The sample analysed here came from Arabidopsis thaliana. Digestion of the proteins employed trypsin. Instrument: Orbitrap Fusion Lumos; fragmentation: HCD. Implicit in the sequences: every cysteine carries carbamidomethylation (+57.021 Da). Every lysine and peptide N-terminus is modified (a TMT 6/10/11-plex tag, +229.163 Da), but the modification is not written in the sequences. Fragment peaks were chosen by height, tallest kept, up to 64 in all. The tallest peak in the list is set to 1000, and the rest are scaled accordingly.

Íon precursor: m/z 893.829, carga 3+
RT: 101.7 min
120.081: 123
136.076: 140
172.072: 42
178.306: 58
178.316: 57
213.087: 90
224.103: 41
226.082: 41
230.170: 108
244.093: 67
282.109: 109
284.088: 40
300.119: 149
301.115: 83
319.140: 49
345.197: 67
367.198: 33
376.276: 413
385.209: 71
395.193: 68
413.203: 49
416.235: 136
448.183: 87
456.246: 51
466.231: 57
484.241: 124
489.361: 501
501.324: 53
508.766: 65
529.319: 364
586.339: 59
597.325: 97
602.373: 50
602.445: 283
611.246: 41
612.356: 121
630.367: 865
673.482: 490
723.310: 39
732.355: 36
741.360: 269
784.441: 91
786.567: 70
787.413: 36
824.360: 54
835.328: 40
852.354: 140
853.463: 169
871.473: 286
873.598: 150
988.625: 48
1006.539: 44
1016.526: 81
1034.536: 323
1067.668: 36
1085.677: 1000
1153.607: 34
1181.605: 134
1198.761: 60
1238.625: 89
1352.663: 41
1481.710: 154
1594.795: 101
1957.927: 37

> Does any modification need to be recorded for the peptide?
Negative.

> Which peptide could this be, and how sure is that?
{"DAITPGSYFGNEIPDSIAIIK": 0.99}

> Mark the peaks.
376.276 (y1) | 489.361 (y2) | 602.445 (y3) | 673.482 (y4) | 786.567 (y5) | 873.598 (y6) | 988.625 (y7) | 1085.677 (y8) | 1198.761 (y9) | 345.197 (b1) | 416.235 (b2) | 529.319 (b3) | 630.367 (b4) | 784.441 (b6) | 871.473 (b7) | 1034.536 (b8) | 1181.605 (b9) | 1238.625 (b10) | 1352.663 (b11) | 1481.710 (b12) | 1594.795 (b13) | 1067.668 (y8-H2O) | 612.356 (b4-H2O) | 853.463 (b7-H2O) | 1016.526 (b8-H2O) | 501.324 (a3) | 602.373 (a4) | 1006.539 (a8) | 1153.607 (a9) | 172.072 (int(GN)) | 213.087 (int(PD)) | 226.082 (int(NE-H2O)) | 244.093 (int(NE)) | 282.109 (int(PDS-H2O)) | 300.119 (int(PDS)) | 301.115 (int(GNE)) | 319.140 (int(FGN)) | 413.203 (int(IPDS)) | 448.183 (int(FGNE)) | 484.241 (int(PDSIA)) | 597.325 (int(PDSIAI)) | 120.081 (imm. F) | 136.076 (imm. Y) | 230.170 (cleaved tag)

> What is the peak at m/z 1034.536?
m/z: 1034.536 | Ion: b8 | Description: the first 8 residues (DAITPGSY), charge 1+

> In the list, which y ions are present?
y1, y2, y3, y4, y5, y6, y7, y8 and y9.

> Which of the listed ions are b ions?
b1, b2, b3, b4, b6, b7, b8, b9, b10, b11, b12 and b13.

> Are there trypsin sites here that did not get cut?
Zero.